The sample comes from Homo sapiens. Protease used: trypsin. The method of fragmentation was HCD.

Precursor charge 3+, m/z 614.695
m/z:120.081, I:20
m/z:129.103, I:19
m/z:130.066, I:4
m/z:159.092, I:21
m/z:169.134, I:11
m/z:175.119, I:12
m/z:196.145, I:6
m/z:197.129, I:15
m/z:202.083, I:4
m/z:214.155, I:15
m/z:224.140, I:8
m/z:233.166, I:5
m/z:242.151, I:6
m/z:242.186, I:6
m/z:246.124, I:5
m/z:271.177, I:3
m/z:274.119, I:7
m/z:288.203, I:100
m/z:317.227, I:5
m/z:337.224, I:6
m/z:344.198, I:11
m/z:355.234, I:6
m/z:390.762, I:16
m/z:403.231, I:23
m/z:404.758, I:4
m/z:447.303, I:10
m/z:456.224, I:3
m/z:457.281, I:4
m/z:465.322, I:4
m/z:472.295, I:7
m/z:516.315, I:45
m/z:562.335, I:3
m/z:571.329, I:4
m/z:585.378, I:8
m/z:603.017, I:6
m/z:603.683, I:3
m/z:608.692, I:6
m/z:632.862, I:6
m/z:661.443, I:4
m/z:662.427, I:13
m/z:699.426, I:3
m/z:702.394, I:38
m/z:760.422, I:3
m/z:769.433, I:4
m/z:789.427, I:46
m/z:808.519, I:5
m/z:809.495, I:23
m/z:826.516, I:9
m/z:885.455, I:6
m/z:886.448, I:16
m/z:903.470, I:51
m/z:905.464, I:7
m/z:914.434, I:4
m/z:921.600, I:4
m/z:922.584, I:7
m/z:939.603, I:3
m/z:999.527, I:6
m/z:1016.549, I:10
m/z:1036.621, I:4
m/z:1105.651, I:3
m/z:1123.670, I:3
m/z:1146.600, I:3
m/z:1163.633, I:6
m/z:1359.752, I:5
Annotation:
- y2, 288.203
- y7, 903.470
- y6, 789.427
- y4, 516.315
- y5, 702.394
- y3, 403.231
- b7-NH3, 809.495
- Imm-W, 159.092
- Imm-F, 120.081
- y7-NH3, 886.448
- internal PV, 197.129
- a2, 214.155
- b6-NH3, 662.427
- y1, 175.119
- internal PV-CO, 169.134
- internal PVF, 344.198
- y8, 1016.549
- b7, 826.516
- b2-H2O, 224.140
- internal SW, 274.119
- b8-NH3, 922.584
- internal KPVF, 472.295
- internal LK, 242.186
- y9, 1163.633
- b2, 242.151
- b3-H2O, 337.224
- y7-H2O, 885.455
- precursor-H2O³⁺, 608.692
- b3, 355.234
- y8-NH3, 999.527
- y11, 1359.752
- b4-H2O²⁺, 233.166
- internal SW-CO, 246.124
- internal PVFL, 457.281
- b6-H2O, 661.443
- b7-H2O²⁺, 404.758
- b9-NH3, 1036.621
- internal NS, 202.083
- b4-H2O, 465.322
- b13-NH3²⁺, 769.433
- b8-H2O, 921.600
- y9-NH3, 1146.600
- b8, 939.603
- y2-NH3, 271.177
- b10-NH3²⁺, 562.335
Top hit: QLLKPVFLNSWIDLR
P(correct): 0.99
Modifications: none
Chemical formula: C88H140N22O21
Theoretical neutral mass: 1841.0563 Da
Share of listed intensity explained: 84%
Species: Homo sapiens
Measured neutral mass: 1841.063 Da
Order not shown by the fragments: Q1-L2, P5-V6